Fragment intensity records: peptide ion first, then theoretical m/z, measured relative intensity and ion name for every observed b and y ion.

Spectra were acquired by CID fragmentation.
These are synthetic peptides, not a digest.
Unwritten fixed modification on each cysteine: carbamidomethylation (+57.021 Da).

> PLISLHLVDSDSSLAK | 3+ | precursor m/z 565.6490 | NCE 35
211.144 0.07 (b2) / 324.228 0.02 (b3) / 331.234 0.19 (y3) /
387.747 0.17 (b7^2) / 411.260 0.01 (b4) / 437.281 0.07 (b8^2) /
494.795 0.08 (b9^2) / 505.298 0.05 (y5) / 517.772 0.02 (y10^2) /
524.344 0.02 (b5) / 538.311 0.02 (b10^2) / 586.301 0.03 (y11^2) /
595.824 0.04 (b11^2) / 620.325 0.02 (y6) / 642.843 0.04 (y12^2) /
661.403 0.09 (b6) / 682.856 0.01 (b13^2) / 686.359 0.19 (y13^2) /
707.357 0.08 (y7) / 742.901 1.00 (y14^2) / 774.487 0.02 (b7) /
799.443 0.22 (y15^2) / 822.384 0.23 (y8) / 921.452 0.17 (y9) /
1034.536 0.06 (y10)

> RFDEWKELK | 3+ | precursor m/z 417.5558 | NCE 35
147.113 0.14 (y1) / 195.123 0.06 (y3^2) / 259.171 0.08 (y4^2) /
260.197 0.77 (y2) / 274.627 0.01 (b4^2) / 304.177 0.10 (b2) /
352.211 1.00 (y5^2) / 367.666 0.12 (b5^2) / 389.239 0.20 (y3) /
431.714 0.08 (b6^2) / 474.245 0.04 (y7^2) / 496.235 0.73 (b7^2) /
517.334 0.28 (y4) / 548.246 0.96 (b4) / 552.777 0.44 (b8^2) /
703.414 0.02 (y5) / 734.326 0.27 (b5) / 862.421 0.10 (b6)

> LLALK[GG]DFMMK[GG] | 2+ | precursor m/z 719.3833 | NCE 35
227.175 0.17 (b2) / 261.156 0.55 (y1) / 298.213 0.25 (b3) /
327.221 0.04 (b5^2) / 392.196 0.87 (y2) / 393.170 0.12 (y5^2) /
411.297 0.08 (b4) / 458.269 0.02 (b7^2) / 514.239 0.07 (y6^2) /
523.237 0.40 (y3) / 523.789 0.10 (b8^2) / 570.781 0.18 (y7^2) /
589.309 0.10 (b9^2) / 606.299 0.85 (y8^2) / 653.434 0.66 (b5) /
662.841 0.84 (y9^2) / 670.305 0.81 (y4) / 768.461 0.27 (b6) /
785.332 0.53 (y5) / 915.530 0.33 (b7) / 1027.470 0.54 (y6) /
1046.570 0.67 (b8) / 1140.554 0.26 (y7) / 1177.611 0.85 (b9) /
1211.591 1.00 (y8) / 1324.675 0.02 (y9)

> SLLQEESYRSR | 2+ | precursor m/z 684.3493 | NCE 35
201.123 0.14 (b2) / 262.151 0.24 (y2) / 314.207 0.21 (b3) /
334.677 0.10 (y5^2) / 399.199 0.38 (y6^2) / 418.252 0.10 (y3) /
442.266 0.10 (b4) / 463.720 0.17 (y7^2) / 527.749 0.28 (y8^2) /
553.777 0.31 (b9^2) / 571.309 0.31 (b5) / 581.315 0.24 (y4) /
584.291 1.00 (y9^2) / 597.293 0.14 (b10^2) / 640.833 0.48 (y10^2) /
668.347 0.69 (y5) / 700.351 0.10 (b6) / 787.383 0.07 (b7) /
797.390 0.41 (y6) / 926.433 0.28 (y7) / 950.447 0.07 (b8) /
1054.491 0.21 (y8) / 1106.548 0.34 (b9) / 1167.575 0.03 (y9) /
1193.580 0.34 (b10)

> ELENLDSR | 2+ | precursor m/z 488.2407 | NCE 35
175.119 0.03 (y1) / 243.134 0.30 (b2) / 245.635 0.02 (y4^2) /
262.151 0.12 (y2) / 714.330 0.06 (b6) / 733.348 1.00 (y6) /
801.362 0.02 (b7)

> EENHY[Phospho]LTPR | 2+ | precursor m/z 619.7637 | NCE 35
175.119 0.02 (y1) / 255.601 0.06 (b4^2) / 259.092 0.02 (b2) /
272.172 0.50 (y2) / 373.219 0.32 (y3) / 377.116 0.03 (b5^2) /
433.700 0.34 (y6^2) / 484.181 0.02 (b7^2) / 486.303 0.23 (y4) /
490.721 1.00 (y7^2) / 510.194 0.10 (b4) / 532.708 0.05 (b8^2) /
555.242 0.61 (y8^2) / 729.333 0.46 (y5) / 753.224 0.08 (b5) /
866.392 0.29 (y6) / 967.356 0.18 (b7) / 980.435 0.05 (y7) /
1064.408 0.03 (b8) / 1109.478 0.05 (y8)